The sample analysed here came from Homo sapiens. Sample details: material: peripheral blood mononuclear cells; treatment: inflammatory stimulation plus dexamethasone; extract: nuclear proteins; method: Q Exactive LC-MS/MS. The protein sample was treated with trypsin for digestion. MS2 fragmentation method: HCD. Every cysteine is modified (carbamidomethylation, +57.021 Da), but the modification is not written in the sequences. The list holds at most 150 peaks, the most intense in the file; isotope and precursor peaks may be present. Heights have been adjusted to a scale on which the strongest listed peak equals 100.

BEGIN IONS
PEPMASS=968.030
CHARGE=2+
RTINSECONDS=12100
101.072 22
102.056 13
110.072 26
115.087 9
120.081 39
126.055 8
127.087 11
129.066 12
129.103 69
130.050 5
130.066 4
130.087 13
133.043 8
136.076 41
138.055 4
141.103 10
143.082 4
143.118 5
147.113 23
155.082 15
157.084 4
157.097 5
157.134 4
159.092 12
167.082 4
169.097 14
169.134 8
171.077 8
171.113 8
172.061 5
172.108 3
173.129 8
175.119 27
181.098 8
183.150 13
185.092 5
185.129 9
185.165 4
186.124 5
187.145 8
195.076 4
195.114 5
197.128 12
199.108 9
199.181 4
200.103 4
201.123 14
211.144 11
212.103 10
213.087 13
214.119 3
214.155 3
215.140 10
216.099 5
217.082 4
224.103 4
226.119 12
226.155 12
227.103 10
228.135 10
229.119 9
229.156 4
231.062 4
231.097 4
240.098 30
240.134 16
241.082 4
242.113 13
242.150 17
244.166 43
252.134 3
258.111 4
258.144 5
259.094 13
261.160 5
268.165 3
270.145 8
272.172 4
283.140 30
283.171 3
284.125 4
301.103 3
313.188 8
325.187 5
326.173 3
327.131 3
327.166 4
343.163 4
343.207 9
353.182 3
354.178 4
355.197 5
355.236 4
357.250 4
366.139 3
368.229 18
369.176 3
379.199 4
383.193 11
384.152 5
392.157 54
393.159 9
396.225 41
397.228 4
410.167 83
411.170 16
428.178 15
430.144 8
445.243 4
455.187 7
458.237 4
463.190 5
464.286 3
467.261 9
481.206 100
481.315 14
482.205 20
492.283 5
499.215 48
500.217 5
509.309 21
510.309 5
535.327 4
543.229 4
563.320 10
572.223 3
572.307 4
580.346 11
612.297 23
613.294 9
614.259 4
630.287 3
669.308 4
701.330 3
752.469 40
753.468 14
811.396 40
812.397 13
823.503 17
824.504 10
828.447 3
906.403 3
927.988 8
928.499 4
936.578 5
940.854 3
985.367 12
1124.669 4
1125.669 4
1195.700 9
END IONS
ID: [Gln->pyro-Glu]-QQSTALQASTLAPANLLPK 0.99
Chemical formula: C85H143N23O28
Theoretical neutral mass: 1934.0473 Da
Source protein: Zinc finger protein 592 (ZNF592, Q92610)
Position in protein: 483-501
Measured neutral mass: 1934.045 Da
Residues the ladder does not order: Q1-Q2, S9-L11, P13-L16
Labelled peaks: 101.072 = Imm-Q | 129.103 = y1-18 | 130.087 = y1-17 | 147.113 = y1 | 212.103 = a2 | 226.155 = y2-18 | 240.098 = b2 | 240.134 = internal APA | 244.166 = y2 | 283.140 = internal PAN | 313.188 = internal ALQ | 327.131 = b3 | 354.178 = internal APAN | 357.250 = y3 | 396.225 = internal PANL | 397.228 = internal PANL+i | 410.167 = b4-18 | 411.170 = b4-18+i | 428.178 = b4 | 481.206 = b5-18 | 482.205 = b5-18+i | 499.215 = b5 | 500.217 = b5+i | 509.309 = internal PANLL | 510.309 = internal PANLL+i | 612.297 = b6 | 752.469 = y7 | 753.468 = y7+i | 811.396 = b8 | 812.397 = b8+i | 823.503 = y8 | 824.504 = y8+i | 1124.669 = y11 | 1125.669 = y11+i | 1195.700 = y12